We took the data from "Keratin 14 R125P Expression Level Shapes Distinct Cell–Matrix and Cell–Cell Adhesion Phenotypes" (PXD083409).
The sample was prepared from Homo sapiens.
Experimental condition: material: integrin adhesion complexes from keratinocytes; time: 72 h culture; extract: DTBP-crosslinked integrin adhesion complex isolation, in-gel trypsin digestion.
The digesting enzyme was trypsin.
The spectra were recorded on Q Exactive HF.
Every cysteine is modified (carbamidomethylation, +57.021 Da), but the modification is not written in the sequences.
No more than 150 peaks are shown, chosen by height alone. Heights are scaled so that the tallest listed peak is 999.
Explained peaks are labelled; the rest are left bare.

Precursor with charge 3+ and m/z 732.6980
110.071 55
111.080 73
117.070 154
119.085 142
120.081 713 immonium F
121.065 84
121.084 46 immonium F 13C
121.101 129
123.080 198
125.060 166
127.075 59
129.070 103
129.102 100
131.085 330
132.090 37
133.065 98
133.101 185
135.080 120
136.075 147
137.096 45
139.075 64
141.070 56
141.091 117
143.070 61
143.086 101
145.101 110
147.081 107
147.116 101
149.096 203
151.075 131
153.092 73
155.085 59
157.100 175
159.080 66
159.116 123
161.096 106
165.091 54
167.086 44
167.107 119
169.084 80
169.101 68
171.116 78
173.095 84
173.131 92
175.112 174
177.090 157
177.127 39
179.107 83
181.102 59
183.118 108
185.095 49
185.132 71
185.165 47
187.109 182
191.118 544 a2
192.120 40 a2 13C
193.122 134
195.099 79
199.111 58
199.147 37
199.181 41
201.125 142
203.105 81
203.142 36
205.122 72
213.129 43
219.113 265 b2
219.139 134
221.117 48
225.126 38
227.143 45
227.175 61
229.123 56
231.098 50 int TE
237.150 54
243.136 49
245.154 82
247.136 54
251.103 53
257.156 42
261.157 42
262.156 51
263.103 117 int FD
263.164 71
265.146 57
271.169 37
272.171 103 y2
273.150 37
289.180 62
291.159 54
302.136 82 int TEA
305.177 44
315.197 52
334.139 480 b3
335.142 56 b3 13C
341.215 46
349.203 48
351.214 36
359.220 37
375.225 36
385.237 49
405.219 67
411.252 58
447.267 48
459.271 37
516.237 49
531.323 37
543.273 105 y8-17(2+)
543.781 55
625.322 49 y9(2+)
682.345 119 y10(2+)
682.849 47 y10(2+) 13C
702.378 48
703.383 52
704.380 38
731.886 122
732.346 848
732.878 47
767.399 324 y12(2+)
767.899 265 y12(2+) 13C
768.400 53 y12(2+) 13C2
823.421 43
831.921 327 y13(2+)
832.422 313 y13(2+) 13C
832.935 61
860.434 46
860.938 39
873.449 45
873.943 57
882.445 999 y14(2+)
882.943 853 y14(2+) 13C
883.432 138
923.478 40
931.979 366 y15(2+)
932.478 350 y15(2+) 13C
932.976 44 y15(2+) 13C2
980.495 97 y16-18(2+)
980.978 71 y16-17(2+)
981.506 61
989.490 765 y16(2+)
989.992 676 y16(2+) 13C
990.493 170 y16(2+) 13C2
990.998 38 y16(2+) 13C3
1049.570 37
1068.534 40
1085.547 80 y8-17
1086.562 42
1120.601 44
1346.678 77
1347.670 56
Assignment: AFDVTEAVNFW[Dioxidation]QQLSRPR
Match probability: 35%
Could also be: anything else (65%)
Precursor neutral mass: 2195.072 Da